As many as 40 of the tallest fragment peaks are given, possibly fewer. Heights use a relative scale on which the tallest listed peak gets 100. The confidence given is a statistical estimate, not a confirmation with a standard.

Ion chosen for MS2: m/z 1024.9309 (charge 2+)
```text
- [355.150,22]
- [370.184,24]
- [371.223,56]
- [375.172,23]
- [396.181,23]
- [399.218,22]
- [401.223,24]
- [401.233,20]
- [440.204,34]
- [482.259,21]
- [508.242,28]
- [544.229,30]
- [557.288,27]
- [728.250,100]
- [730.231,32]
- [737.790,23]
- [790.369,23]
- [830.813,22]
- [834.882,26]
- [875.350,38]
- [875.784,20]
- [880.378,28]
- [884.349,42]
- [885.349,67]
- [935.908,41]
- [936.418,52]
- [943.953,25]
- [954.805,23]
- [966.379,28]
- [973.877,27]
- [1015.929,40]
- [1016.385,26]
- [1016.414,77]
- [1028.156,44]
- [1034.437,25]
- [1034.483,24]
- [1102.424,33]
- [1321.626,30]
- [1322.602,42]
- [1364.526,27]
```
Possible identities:
* LADVSAQDFSMRPSYSDC[Carbamidomethyl] [almost certain, 99%]
Modifications: carbamidomethylation on C18 | Chemical formula: C85H129N23O32S2 | Monoisotopic mass: 2047.8615 Da | Matched intensity: 49% | Backbone bonds with an ion: 10 of 17 | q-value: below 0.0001 | Observed mass: 2047.847 Da | Stretches of unproven order: L1-D3, S5-A6, D8-F9, P13-Y15, S16-D17
Peaks accounted for: 728.250: y6, 884.349: y7, 1102.424: y9, 1364.526: y11, 875.350: y15++, 399.218: b4, 557.288: b6, 1034.483: b10, 1321.626: b12, 834.882: b15++, 935.908: b17++, 737.790: y12-H2O++, 371.223: a4, 1015.929: p-H2O++, 1016.414: p-NH3++, 936.418: b17++ isotope

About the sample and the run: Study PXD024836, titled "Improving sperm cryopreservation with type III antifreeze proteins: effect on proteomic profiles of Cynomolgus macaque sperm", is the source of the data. Proteins were subjected to digestion with trypsin. Run on timsTOF Pro.